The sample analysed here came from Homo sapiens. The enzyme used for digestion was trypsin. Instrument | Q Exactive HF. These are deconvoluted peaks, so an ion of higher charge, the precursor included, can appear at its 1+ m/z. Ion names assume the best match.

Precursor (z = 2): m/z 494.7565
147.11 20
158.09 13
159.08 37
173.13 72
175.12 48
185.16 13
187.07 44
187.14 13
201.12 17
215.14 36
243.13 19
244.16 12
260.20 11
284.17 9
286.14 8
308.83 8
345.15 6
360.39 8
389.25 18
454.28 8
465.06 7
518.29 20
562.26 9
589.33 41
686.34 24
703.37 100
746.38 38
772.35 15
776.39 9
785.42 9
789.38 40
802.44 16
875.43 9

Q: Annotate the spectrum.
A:
| m/z | ion |
|---|---|
| 175.12 | y1 |
| 389.25 | y3 |
| 518.29 | y4 |
| 589.33 | y5 |
| 703.37 | y6 |
| 802.44 | y7 |
| 187.07 | b2 |
| 286.14 | b3 |
| 158.09 | y1-NH3 |
| 686.34 | y6-NH3 |
| 785.42 | y7-NH3 |
| 159.08 | a2 |
| 187.14 | internal TI-CO |
| 215.14 | internal TI |

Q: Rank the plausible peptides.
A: DAVNAETIR (prob. 99%)

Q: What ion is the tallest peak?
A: m/z 703.37 represents y6, namely the last 6 residues (NAETIR), charge 1+.

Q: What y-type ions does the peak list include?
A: y1, y3, y4, y5, y6 and y7.

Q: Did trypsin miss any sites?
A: It has none.

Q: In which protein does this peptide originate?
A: Mitochondrial-processing peptidase subunit beta (PMPCB, O75439), residues 443 to 451.